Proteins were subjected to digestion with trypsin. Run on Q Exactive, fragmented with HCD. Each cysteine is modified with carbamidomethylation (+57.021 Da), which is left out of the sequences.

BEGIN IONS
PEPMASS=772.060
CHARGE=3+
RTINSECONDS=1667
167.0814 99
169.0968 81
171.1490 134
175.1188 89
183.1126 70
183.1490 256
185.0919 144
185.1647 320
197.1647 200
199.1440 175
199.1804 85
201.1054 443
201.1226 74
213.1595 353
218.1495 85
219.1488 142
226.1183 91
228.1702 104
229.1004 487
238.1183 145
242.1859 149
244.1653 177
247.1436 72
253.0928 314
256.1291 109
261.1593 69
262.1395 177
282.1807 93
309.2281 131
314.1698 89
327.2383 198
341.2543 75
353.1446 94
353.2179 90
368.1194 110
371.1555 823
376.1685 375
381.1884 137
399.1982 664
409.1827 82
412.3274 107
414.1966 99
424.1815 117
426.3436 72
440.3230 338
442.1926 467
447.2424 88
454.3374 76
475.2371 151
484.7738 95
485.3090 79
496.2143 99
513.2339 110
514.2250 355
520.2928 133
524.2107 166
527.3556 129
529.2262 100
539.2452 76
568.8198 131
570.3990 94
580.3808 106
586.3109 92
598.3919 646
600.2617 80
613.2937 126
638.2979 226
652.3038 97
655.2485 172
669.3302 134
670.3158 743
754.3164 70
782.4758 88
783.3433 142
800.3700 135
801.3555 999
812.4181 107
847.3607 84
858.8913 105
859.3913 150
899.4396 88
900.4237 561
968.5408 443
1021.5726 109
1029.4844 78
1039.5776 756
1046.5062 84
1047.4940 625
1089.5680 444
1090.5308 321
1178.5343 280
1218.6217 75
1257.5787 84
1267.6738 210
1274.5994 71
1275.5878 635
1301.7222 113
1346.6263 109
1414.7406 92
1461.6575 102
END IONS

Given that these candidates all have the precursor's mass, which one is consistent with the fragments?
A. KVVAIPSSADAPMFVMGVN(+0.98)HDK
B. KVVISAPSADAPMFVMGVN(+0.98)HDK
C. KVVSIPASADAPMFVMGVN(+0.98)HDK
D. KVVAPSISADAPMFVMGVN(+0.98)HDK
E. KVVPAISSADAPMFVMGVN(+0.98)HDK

B, KVVISAPSADAPMFVMGVN(+0.98)HDK.

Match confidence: 0.99
What each peak is: 262.14 y2, 399.20 y3, 514.23 y4, 613.29 y5, 670.32 y6, 801.36 y7, 900.42 y8, 1047.49 y9, 1178.53 y10, 1275.59 y11, 638.30 y11++, 1346.63 y12, 1461.66 y13, 858.89 y16++, 228.17 b2, 327.24 b3, 440.32 b4, 527.36 b5, 598.39 b6, 782.48 b8, 968.54 b10, 484.77 b10++, 1039.58 b11, 520.29 b11++, 568.82 b12++, 1267.67 b13, 1414.74 b14, 381.19 y3-H2O, 496.21 y4-H2O, 652.30 y6-H2O, 783.34 y7-H2O, 1029.48 y9-H2O, 1257.58 y11-H2O, 309.23 b3-H2O, 580.38 b6-H2O, 1021.57 b11-H2O, 412.33 a4, 570.40 a6, 167.08 PS-H2O internal, 169.10 AP internal, 171.15 VV-CO internal, 183.11 IS-H2O internal, 185.09 PS internal, 185.16 VI-CO internal, 199.14 VV internal, 201.11 PM-CO internal, 201.12 IS internal, 213.16 VI internal, 219.15 FV-CO internal, 229.10 PM internal, 238.12 SAP-H2O internal, 247.14 FV internal, 253.09 N(+0.98)H internal, 256.13 SAP internal, 368.12 N(+0.98)HD internal, 371.16 PSAD internal, 376.17 PMF internal, 409.18 GVN(+0.98)H internal, 442.19 PSADA internal, 475.24 PMFV internal, 539.25 PSADAP internal, 859.39 y16++ M+1